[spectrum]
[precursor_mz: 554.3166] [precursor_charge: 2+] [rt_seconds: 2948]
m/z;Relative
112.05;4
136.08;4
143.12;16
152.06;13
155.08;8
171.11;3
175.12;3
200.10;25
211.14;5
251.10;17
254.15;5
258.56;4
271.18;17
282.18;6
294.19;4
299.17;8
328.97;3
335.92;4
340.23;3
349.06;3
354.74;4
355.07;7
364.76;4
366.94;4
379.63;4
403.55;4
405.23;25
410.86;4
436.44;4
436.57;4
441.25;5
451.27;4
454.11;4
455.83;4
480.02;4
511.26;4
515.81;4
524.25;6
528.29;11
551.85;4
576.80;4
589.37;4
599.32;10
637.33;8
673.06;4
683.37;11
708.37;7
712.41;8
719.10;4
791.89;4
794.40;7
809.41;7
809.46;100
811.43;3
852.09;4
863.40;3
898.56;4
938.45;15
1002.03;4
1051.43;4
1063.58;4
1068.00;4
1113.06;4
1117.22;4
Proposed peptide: GAAVPLAPAGGAR [99%]
Theoretical neutral mass: 1106.6196 Da
Share of listed intensity explained: 44%
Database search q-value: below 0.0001
Source protein: magnesium chelatase (CHLRE_11g477625v5, A0A2K3D8F4)
Organism: Chlamydomonas reinhardtii
Neutral mass: 1106.619 Da
Annotated peaks: y1+ at 175.12, b3+ at 200.10, a4+ at 271.18, int(PLA) at 282.18, b4+ at 299.17, y9++ at 405.23, y6-NH3+ at 511.26, y6+ at 528.29, y7+ at 599.32, y8+ at 712.41, y9+ at 809.46

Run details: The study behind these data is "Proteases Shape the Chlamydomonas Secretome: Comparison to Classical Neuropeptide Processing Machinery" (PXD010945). The sample was sourced from Chlamydomonas reinhardtii. Soluble secretome of mating Chlamydomonas reinhardtii gametes (plus and minus mixed) was analysed to find proteases and cleaved extracellular matrix proteins such as pherophorins. Proteins were fractionated by SDS-PAGE gel slices and identified by LC-MS/MS. Runs are replicate secretome preparations without a comparison between conditions. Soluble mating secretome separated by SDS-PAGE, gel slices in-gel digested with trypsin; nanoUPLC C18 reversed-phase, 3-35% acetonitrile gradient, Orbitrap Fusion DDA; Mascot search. Conditions of this sample: material: soluble secretome of mating gametes; extract: SDS-PAGE gel slice, tryptic digest. Protease for the digest: trypsin. MS instrument: Orbitrap Fusion.